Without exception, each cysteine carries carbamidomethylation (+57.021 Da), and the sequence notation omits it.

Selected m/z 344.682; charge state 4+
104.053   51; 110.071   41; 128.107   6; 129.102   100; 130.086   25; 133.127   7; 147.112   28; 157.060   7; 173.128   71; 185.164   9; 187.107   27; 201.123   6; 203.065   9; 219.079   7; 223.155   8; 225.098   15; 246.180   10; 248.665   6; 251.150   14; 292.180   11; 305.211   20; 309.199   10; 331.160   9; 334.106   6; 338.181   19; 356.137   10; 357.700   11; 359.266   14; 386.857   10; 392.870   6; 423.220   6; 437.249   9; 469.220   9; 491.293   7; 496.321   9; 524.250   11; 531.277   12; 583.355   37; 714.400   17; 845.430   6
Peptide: SLKSDMMSHLVK
ID confidence: 99%
PTMs: none
Calculated mass: 1374.6999 Da
Species: Homo sapiens
Precursor neutral mass: 1374.699 Da
Labelled peaks: 104.05 [immonium M], 110.07 [immonium H], 129.10 [y1-H2O], 130.09 [y1-NH3], 147.11 [y1], 173.13 [a2], 201.12 [b2], 203.07 [int. SD], 219.08 [int. MS], 223.16 [int. HL-CO], 225.10 [int. SH], 246.18 [y2], 248.67 [y4++], 251.15 [int. HL], 292.18 [y5++], 331.16 [int. KSD], 334.11 [int. SDM], 338.18 [int. SHL], 356.14 [int. MSH], 357.70 [y6++], 359.27 [y3], 423.22 [y7++], 437.25 [int. SHLV], 469.22 [int. MSHL], 496.32 [y4], 524.25 [y9++], 531.28 [b5], 583.36 [y5], 714.40 [y6], 845.43 [y7]

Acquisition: Taxon: Homo sapiens. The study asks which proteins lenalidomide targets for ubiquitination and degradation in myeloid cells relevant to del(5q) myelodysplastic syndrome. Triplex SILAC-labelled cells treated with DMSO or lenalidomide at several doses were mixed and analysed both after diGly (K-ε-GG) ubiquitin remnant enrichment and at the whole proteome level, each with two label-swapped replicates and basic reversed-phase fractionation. The sample: extract: whole proteome; method: triplex SILAC (light/medium/heavy), basic reversed-phase fractionation, Q Exactive; silac mix: light lenalidomide 1 uM, medium lenalidomide 10 uM, heavy DMSO; fraction: 11. Digestion enzyme: trypsin. Precursors were fragmented using HCD.